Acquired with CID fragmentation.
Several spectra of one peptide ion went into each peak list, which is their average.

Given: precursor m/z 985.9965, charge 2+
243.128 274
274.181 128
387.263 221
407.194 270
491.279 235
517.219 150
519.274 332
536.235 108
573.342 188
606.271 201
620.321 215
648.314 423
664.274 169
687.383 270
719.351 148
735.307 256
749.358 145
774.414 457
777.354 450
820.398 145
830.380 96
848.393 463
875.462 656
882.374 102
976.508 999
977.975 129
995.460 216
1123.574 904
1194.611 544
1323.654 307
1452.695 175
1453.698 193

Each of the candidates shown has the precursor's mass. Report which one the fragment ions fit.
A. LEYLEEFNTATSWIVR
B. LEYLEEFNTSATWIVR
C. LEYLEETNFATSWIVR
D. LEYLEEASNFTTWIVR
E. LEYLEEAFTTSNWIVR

Pick E, LEYLEEAFTTSNWIVR. The number of matched b and y ions is 10 for A, 10 for B, 10 for C, 12 for D and 17 for E.

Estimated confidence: almost certain
Ions assigned: 243.128 = b2; 274.181 = y2; 387.263 = y3; 491.279 = a4; 519.274 = b4; 573.342 = y4; 620.321 = a5; 648.314 = b5; 687.383 = y5; 749.358 = a6; 774.414 = y6; 777.354 = b6; 820.398 = a7; 830.380 = b7-H2O; 848.393 = b7; 875.462 = y7; 976.508 = y8; 995.460 = b8; 1123.574 = y9; 1194.611 = y10; 1323.654 = y11; 1452.695 = y12; 1453.698 = y12 13C